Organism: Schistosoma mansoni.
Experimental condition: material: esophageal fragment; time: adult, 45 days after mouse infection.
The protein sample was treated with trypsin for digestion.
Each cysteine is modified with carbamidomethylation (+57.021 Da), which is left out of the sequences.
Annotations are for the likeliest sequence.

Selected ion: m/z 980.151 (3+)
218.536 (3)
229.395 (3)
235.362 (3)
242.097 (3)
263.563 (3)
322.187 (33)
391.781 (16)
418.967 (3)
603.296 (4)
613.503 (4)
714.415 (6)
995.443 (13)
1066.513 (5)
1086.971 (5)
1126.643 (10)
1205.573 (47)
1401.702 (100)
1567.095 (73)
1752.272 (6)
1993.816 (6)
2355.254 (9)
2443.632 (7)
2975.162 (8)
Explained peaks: 322.19 (y2 +FR), 995.44 (y8), 1205.57 (y10 +PL), 603.30 (y10++), 1401.70 (y12 +PV), 1066.51 (b10)
Proposed peptide: TVATSTFNLMNGNSVPVPLSNDLEDFR
Conf.: 0.60
Precursor neutral mass: 2937.431 Da